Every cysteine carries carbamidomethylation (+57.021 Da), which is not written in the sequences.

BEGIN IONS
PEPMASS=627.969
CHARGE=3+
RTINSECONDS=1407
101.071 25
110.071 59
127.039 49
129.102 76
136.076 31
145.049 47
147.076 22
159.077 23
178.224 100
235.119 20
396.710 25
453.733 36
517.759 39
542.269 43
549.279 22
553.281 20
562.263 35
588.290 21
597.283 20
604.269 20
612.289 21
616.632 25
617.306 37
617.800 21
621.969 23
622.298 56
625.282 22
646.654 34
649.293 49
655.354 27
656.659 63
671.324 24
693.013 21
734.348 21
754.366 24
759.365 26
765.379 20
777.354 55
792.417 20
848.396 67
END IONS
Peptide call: NGVRDLHNQAQSSGDRQ [confident, 99%]
PTMs: none
Elemental formula: C73H120N30O29
Calculated mass: 1880.8837 Da
Bonds covered: 9 of 16
Residues whose order the peaks leave open: N1-D5, S13-R16
Ion assignments: 101.071: Q immonium | 110.071: H immonium | 147.076: y1 | 396.710: b7 2+ | 453.733: b8 2+ | 517.759: b9 2+ | 542.269: b5 | 553.281: b10 2+ | 562.263: y5 | 617.306: b11 2+ | 621.969: prec-H2O 3+ | 622.298: prec-NH3 3+ | 649.293: y6 | 655.354: b6 | 777.354: y7 | 792.417: b7 | 848.396: y8

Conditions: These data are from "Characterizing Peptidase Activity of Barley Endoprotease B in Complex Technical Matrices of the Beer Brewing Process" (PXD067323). Organisms in this study: Hordeum vulgare subsp. vulgare and Komagataella phaffii. Barley, malt, wort and beer extracts buffer-exchanged (10 kDa), incubated with r-HvEPB or water (42 °C, 24 h), heat-inactivated; <10 kDa peptidome permeate collected, dried; LC-MS/MS on Orbitrap Fusion Lumos. Enzyme field: none; sample not digested. Instrument: Orbitrap Fusion Lumos (fragmentation by HCD).